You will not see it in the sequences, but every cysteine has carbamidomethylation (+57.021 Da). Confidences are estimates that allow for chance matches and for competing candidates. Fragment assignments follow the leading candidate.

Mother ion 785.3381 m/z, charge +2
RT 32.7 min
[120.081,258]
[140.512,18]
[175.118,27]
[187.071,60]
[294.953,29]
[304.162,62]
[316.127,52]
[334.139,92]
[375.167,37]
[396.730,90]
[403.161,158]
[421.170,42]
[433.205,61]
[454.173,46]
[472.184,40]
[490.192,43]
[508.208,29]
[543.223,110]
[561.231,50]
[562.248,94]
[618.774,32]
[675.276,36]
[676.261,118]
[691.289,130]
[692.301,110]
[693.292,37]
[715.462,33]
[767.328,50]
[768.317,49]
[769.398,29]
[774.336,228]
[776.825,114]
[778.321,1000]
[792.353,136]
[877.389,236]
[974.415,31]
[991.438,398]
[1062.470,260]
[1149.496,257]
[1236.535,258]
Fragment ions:
  175.118 y1
  304.162 y2
  433.205 y3
  562.248 y4
  691.289 y5
  778.321 y6
  877.389 y7
  991.438 y8
  1062.470 y9
  1149.496 y10
  1236.535 y11
  618.774 y11++
  692.301 y12++
  187.071 b2
  334.139 b3
  421.170 b4
  508.208 b5
  693.292 b7
  792.353 b8
  974.415 y8-NH3
  316.127 b3-H2O
  403.161 b4-H2O
  490.192 b5-H2O
  561.231 b6-H2O
  675.276 b7-H2O
  676.261 b7-NH3
  774.336 b8-H2O
  776.825 prec-NH3++
  120.081 immonium F
Candidate: Q[+0.9840]GFSSANVSEEEER [confident]
Chemical formula: C63H96N18O29
Error: +1.6 ppm
Explained intensity: 89%
Bonds covered: 12 of 13
Protein match: Uncharacterized protein C19orf44 (C19orf44, Q9H6X5)
Observed mass: 1568.662 Da
Order taken from the database: Q1-G2

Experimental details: The sample analysed here came from Homo sapiens. Fragmentation was done with HCD.